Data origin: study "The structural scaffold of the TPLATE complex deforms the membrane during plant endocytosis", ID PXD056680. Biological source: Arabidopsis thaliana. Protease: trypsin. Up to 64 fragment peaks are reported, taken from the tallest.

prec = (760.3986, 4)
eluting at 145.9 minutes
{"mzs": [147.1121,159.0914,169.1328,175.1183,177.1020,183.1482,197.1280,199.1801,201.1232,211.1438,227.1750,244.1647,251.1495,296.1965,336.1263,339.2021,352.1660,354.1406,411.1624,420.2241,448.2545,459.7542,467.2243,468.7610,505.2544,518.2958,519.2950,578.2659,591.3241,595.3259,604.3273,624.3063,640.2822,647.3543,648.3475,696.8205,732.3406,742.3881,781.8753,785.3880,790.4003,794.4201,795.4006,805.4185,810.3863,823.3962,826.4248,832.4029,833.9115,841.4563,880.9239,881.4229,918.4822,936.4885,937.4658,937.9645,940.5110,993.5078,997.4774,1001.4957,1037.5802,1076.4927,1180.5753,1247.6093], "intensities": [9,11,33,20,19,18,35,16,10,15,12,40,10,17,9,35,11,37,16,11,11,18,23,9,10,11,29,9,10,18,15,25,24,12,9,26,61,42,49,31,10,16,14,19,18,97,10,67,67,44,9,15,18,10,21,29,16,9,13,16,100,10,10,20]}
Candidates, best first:
1) SEHISSDTEVH[Carbamidomethyl]LAVTPLQPVVFFGFPK	low
2) SEHISSDTE[Carbamidomethyl]VHLAVTPLQPVVFFGFPK	very low
3) SEHISSD[Carbamidomethyl]TEVHLAVTPLQPVVFFGFPK	very low
Precursor neutral mass: 3037.565 Da
Labelled peaks (top candidate):
y1+	147.1121
y2+	244.1647
y4+	448.2545
y5+	595.3259
y6+	742.3881
y7+	841.4563
y9+	1037.5802
y9++	519.2950
b3+	354.1406
b4+	467.2243
b11++	640.2822
b12++	696.8205
b13++	732.3406
b14++	781.8753
b15++	832.4029
b16++	880.9239
b17++	937.4658
b18++	1001.4957
b3-H2O+	336.1263
b15-H2O++	823.3962
internal PV-CO	169.1328
internal PL-CO	183.1482
internal PV	197.1280
internal IS	201.1232
internal PL	211.1438
internal HI	251.1495
internal PVV	296.1965
internal PLQ	339.2021
internal FFG	352.1660
internal PVVFFG	647.3543
b16++ iso1	881.4229
b17++ iso1	937.9645